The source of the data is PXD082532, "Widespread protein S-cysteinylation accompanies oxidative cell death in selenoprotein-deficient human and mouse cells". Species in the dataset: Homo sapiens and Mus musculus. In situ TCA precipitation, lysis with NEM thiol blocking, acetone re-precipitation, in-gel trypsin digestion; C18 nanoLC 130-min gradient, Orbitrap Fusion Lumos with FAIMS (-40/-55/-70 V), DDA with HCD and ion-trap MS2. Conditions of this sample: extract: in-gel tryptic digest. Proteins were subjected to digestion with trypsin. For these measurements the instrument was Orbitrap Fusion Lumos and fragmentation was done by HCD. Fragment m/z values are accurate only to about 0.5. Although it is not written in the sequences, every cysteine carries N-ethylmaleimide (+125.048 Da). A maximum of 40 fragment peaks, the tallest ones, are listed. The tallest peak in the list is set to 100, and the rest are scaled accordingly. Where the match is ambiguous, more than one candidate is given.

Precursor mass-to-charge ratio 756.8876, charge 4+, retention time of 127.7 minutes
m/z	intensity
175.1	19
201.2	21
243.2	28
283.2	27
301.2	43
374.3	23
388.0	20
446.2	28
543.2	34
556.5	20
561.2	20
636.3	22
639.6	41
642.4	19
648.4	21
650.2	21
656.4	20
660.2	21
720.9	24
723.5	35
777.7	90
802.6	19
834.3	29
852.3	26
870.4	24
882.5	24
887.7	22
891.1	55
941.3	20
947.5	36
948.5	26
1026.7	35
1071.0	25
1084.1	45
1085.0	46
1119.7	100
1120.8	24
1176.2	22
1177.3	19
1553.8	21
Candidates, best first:
* NSVMELIAN[+0.9840]GTLNILEEENHIKDALSR	highly likely
Share of listed intensity explained: 59% | Protein: Exportin-5 (XPO5, Q9HAV4) | Position in protein: 92-118 | Species: Homo sapiens | Neutral mass: 3023.521 Da | Order not shown by the fragments: N1-V3, M4-L6, G10-T11, E16-H20, I21-D23, A24-S26
Matched peaks: 175.1 is y1; 446.2 is y4; 802.6 is y7; 720.9 is y12^2; 1553.8 is y13; 777.7 is y13^2; 834.3 is y14^2; 556.5 is y14^3; 891.1 is y15^2; 947.5 is y16^2; 1026.7 is y18^2; 1084.1 is y19^2; 723.5 is y19^3; 1119.7 is y20^2; 1176.2 is y21^2; 301.2 is b3; 283.2 is b3-H2O; 543.2 is b5-H2O or y5-H2O; 561.2 is b5 or y5; 656.4 is b6-H2O or y11^2